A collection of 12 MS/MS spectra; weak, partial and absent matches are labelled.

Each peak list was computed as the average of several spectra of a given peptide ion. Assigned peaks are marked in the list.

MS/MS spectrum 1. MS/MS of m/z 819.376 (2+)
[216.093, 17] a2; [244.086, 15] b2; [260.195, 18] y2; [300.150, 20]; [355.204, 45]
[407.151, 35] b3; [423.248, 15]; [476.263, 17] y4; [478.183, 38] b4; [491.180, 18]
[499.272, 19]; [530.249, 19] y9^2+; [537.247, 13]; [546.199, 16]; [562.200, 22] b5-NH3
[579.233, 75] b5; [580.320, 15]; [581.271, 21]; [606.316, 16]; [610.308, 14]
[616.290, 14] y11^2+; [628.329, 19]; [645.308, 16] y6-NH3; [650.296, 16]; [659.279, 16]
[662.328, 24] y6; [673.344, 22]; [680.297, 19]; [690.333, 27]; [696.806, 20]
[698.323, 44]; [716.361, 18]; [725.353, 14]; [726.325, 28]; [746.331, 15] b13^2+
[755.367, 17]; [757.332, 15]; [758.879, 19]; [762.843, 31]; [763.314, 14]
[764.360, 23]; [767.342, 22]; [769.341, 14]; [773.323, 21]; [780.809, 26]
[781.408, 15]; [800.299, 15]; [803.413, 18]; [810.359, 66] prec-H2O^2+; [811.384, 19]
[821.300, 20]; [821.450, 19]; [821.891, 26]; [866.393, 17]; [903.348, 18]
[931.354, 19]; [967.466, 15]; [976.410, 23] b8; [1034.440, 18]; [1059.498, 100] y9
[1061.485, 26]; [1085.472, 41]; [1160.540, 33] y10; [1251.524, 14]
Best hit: NEYATPYHGESELK
How sure: 0.99

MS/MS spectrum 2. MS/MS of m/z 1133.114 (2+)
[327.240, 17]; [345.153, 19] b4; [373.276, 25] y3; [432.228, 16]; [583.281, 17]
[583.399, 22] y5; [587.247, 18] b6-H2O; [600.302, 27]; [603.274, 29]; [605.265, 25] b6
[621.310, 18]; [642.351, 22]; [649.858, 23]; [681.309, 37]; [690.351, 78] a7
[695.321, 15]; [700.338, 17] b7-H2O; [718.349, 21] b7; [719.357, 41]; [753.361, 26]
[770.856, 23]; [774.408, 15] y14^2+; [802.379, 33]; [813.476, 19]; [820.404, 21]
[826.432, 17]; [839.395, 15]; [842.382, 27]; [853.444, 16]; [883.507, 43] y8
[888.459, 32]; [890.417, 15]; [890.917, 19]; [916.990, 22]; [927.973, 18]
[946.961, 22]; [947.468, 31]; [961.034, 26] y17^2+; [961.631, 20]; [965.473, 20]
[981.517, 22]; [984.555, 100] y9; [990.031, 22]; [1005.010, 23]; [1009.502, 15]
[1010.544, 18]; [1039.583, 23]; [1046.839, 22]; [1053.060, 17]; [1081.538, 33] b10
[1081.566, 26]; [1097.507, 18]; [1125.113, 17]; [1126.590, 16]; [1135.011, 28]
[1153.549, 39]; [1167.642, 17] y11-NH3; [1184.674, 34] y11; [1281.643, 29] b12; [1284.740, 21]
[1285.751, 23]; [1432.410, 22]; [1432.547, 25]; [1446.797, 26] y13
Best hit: MGVGPYLTYVTVTADNPILIK
How sure: 0.90

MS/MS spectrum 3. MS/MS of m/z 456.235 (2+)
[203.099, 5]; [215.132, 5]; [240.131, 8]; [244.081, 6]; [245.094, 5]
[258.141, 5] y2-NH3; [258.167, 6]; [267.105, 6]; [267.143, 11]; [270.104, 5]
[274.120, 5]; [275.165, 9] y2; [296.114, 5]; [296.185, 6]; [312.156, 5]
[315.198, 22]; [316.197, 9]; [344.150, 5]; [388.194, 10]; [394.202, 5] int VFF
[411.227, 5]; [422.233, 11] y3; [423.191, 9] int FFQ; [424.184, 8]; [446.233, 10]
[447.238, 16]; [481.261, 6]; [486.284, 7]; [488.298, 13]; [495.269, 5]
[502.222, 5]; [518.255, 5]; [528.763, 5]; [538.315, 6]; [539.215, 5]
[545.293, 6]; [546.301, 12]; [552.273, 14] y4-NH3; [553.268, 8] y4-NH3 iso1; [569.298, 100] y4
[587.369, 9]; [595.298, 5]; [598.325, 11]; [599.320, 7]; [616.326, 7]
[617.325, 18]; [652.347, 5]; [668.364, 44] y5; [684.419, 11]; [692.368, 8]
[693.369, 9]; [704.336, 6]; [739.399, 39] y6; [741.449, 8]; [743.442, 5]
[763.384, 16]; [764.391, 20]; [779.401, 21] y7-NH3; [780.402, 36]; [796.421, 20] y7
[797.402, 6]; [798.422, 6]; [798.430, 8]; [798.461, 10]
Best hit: N(+0.98)GAVFFQK
How sure: 0.99

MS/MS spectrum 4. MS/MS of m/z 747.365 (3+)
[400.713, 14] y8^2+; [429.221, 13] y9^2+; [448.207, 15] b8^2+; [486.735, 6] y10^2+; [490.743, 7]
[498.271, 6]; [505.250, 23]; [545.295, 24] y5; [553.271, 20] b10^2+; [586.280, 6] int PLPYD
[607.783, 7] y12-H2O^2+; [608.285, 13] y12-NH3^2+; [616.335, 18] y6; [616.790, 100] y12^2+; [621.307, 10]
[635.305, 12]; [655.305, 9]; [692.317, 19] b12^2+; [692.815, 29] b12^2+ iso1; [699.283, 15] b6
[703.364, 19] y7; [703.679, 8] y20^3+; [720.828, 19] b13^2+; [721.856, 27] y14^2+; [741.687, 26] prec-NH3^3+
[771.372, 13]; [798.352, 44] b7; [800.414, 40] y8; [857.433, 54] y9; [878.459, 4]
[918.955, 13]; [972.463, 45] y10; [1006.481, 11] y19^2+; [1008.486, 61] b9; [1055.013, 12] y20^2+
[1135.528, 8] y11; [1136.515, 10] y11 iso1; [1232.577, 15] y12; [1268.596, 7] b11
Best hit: MPAFDHVPLPYDGPSAADIAR
How sure: 0.99

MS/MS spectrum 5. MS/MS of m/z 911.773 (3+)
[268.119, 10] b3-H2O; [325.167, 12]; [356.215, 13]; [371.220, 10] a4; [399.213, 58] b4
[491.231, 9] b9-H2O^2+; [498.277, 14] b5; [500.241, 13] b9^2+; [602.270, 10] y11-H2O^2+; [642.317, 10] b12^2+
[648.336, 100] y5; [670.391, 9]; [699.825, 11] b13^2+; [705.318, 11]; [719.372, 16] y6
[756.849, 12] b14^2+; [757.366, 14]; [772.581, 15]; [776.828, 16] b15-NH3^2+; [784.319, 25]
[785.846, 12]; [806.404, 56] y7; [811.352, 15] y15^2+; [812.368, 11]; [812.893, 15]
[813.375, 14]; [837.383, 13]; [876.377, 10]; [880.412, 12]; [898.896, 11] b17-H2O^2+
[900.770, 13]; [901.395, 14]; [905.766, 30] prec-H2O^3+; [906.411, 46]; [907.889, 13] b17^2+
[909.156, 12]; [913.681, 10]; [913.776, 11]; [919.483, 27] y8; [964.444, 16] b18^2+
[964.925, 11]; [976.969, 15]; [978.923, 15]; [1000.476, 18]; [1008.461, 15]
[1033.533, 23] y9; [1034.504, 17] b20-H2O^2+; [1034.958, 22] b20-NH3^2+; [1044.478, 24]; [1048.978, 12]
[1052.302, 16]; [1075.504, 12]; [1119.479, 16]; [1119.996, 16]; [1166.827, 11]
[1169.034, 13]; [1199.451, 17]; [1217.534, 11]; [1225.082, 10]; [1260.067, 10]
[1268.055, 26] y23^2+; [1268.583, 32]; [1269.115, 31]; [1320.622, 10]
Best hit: PTSIVSYNHLGNN(+0.98)NGMNLSAPQTFR
How sure: 0.40
Other candidates: PTSIVSYNHLGNNN(+0.98)GMNLSAPQTFR 0.35; PTSIVSYN(+0.98)HLGNNNGMNLSAPQTFR 0.10; PTSIVSYNHLGN(+0.98)NNGMNLSAPQTFR 0.10

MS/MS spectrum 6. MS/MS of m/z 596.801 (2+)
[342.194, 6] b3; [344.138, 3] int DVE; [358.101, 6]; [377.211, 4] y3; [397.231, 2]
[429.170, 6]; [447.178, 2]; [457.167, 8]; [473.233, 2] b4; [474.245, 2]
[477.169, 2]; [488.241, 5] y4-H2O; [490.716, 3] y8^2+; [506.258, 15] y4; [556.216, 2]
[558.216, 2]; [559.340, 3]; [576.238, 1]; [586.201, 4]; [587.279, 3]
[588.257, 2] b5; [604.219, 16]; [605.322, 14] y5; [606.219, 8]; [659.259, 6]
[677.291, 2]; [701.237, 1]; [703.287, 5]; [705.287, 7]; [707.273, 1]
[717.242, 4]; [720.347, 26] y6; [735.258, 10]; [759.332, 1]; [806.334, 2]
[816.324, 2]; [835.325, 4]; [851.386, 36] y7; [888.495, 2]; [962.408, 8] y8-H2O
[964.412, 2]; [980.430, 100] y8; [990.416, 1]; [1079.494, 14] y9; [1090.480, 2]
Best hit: LVEMDVEMVK
How sure: 0.99

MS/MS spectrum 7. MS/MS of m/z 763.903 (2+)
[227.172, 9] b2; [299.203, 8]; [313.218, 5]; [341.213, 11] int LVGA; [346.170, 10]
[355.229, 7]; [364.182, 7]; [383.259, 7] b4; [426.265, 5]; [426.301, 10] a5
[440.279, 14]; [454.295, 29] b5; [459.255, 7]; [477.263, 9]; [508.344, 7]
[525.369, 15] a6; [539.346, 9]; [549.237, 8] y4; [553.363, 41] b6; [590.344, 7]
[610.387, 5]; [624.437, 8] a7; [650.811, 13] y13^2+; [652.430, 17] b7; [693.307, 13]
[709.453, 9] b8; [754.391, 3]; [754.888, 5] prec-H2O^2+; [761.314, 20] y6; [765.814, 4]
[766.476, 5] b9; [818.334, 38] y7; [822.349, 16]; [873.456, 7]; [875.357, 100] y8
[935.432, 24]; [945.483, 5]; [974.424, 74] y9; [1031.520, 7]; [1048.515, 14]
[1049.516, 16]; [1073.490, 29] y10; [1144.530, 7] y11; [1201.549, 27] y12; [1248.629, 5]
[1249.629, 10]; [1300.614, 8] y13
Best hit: LLVGAVVGGPDMQDR
How sure: 0.99

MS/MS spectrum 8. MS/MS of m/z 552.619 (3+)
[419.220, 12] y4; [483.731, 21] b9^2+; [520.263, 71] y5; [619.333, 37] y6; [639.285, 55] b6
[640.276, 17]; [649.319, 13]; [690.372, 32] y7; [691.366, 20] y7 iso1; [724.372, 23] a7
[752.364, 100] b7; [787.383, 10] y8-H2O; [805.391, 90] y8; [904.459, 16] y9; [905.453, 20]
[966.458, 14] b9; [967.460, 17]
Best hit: MAHELGLVDAVTSANK
How sure: 0.90

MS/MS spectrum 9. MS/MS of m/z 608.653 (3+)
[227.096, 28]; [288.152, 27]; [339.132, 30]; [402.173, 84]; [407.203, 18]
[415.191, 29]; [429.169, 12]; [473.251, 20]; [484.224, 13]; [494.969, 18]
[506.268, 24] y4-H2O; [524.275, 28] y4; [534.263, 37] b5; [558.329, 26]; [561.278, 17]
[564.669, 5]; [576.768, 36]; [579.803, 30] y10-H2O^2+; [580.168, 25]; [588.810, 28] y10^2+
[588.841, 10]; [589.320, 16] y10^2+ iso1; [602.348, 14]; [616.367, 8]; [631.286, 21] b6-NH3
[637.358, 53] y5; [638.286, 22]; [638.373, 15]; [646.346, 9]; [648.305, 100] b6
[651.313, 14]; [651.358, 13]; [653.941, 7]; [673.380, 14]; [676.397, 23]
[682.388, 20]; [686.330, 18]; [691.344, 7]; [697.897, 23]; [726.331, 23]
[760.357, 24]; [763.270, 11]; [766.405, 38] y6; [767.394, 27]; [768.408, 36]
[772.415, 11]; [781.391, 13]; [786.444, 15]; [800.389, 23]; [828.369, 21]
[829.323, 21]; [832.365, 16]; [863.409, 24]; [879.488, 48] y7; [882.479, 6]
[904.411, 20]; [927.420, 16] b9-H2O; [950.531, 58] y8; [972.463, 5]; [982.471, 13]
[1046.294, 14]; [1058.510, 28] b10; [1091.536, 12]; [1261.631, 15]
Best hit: MGVVFNPEALELFVMK
How sure: 0.90

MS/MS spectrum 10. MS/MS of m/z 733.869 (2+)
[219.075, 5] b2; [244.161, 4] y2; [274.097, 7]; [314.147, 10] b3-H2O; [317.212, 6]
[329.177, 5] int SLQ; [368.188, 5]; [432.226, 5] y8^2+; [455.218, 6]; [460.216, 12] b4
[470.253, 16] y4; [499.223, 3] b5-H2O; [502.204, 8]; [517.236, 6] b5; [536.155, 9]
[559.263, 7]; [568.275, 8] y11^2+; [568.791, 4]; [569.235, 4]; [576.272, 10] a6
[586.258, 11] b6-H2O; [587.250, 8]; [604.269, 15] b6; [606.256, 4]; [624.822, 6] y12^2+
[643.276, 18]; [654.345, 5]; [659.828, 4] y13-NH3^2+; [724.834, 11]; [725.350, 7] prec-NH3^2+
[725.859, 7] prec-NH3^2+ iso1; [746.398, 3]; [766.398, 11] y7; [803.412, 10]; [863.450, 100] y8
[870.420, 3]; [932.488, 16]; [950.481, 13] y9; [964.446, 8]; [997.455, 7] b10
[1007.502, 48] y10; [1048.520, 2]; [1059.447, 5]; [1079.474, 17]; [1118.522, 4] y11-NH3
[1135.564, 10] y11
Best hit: MSLQGSPPAQPEPK
How sure: 0.99

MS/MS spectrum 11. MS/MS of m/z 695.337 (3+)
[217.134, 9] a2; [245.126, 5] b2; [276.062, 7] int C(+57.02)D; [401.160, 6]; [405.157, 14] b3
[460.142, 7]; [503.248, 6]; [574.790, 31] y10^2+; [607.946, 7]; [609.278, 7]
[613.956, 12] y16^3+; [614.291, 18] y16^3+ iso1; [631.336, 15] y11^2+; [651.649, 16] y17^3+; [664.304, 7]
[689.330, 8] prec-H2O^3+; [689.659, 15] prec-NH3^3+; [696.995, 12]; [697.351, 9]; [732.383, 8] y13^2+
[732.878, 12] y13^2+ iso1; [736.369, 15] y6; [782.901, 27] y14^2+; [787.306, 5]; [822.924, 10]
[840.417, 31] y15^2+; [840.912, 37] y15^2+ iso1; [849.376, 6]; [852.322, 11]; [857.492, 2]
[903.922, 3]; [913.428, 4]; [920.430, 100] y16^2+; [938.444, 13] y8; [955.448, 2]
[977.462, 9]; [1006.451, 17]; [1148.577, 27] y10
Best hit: MIC(+57.02)DTTTLPLAMHHLSDK
How sure: 0.90

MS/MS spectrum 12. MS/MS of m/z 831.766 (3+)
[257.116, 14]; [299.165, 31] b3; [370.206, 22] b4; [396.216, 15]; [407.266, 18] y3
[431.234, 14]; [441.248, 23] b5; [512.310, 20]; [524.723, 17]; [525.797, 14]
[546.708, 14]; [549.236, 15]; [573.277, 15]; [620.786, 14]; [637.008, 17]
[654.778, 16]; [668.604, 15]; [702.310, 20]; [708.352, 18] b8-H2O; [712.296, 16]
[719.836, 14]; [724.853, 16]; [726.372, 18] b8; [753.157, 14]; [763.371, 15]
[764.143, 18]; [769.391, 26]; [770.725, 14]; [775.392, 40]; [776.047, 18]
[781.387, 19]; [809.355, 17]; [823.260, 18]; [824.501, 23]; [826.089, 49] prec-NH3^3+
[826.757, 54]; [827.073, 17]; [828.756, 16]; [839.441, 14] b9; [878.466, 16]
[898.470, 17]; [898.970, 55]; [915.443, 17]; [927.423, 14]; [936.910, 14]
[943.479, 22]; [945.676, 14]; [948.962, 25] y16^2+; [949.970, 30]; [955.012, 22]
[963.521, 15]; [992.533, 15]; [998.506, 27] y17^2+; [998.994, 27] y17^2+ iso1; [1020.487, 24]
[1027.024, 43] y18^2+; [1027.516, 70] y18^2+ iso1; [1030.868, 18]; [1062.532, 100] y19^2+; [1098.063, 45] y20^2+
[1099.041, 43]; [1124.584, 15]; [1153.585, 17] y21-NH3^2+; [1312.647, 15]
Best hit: LGQAAGVELLETMGEGHVFFLFK
How sure: 0.90

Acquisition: The sample derives from Zea mays. Fragmentation technique: CID.